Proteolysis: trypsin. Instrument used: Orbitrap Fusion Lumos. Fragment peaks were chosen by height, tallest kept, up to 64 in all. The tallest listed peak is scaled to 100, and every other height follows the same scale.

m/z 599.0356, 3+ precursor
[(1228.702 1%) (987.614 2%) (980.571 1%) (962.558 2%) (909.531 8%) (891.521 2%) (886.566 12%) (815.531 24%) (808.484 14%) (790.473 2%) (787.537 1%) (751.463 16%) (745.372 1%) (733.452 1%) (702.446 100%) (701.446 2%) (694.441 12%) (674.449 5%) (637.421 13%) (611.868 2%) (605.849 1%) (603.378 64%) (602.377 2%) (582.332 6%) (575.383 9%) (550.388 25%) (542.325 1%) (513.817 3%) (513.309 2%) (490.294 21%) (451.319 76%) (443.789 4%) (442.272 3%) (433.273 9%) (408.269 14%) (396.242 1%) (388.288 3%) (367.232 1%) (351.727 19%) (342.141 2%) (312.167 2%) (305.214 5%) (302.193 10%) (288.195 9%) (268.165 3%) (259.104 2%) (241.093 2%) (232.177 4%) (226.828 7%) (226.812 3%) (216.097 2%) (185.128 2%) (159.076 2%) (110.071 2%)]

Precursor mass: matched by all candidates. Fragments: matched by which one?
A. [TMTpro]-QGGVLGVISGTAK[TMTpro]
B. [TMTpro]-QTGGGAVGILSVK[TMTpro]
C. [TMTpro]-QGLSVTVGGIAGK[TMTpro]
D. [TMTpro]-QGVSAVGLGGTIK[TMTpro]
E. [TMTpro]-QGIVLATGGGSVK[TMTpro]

Option E: [TMTpro]-QGIVLATGGGSVK[TMTpro]. The number of matched b and y ions is 3 for A, 4 for B, 4 for C, 3 for D and 15 for E.

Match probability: 99%
Annotation: 159.076 = internal-TG; 185.128 = internal-LA; 216.097 = internal-TGG; 259.104 = internal-GGGS; 305.214 = cleaved tag; 367.232 = y(5)-H2O²⁺; 433.273 = b(1); 451.319 = y(1); 490.294 = b(2); 550.388 = y(2); 575.383 = a(3); 603.378 = b(3); 637.421 = y(3); 674.449 = a(4); 694.441 = y(4); 702.446 = b(4); 733.452 = y(5)-H2O; 751.463 = y(5); 787.537 = a(5); 790.473 = y(6)-H2O; 808.484 = y(6); 815.531 = b(5); 886.566 = b(6); 891.521 = y(7)-H2O; 909.531 = y(7); 962.558 = y(8)-H2O; 980.571 = y(8); 987.614 = b(7)